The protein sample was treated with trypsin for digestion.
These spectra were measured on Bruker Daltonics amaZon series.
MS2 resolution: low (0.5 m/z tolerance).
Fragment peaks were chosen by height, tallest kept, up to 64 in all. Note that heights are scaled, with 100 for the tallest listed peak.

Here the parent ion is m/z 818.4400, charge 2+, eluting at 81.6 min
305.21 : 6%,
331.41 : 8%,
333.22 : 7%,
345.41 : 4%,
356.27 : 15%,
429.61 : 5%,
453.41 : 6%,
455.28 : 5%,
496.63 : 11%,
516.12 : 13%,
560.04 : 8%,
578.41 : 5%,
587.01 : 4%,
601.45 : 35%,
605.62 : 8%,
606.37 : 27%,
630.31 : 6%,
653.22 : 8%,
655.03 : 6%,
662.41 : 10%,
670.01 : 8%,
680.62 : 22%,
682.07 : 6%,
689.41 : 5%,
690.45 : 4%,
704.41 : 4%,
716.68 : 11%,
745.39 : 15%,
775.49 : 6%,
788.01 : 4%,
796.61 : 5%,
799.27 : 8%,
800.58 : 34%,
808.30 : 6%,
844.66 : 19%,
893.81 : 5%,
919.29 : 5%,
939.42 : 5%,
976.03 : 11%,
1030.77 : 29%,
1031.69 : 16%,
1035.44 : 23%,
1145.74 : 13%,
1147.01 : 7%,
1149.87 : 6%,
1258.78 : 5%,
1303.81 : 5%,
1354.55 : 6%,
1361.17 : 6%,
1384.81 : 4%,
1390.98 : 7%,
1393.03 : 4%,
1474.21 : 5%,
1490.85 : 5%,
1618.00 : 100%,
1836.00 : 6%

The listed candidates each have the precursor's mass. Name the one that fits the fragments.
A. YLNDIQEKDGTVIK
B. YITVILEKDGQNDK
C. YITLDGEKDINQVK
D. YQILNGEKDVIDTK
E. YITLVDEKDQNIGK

C, peptide YITLDGEKDINQVK. Count the b and y ions that match: 3 for A, 4 for B, 13 for C, 4 for D and 6 for E.

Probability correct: 99%
Peak identities: 601.45 (y5) | 716.68 (y6) | 844.66 (y7) | 1030.77 (y9) | 516.12 (y9 2+) | 1145.74 (y10) | 1258.78 (y11) | 630.31 (y11 2+) | 680.62 (y12 2+) | 606.37 (b5) | 1035.44 (b9) | 1390.98 (b12) | 745.39 (b13 2+) | 356.27 (y3-H2O) | 775.49 (b7-NH3) | 578.41 (a5) | 1031.69 (y9 iso1)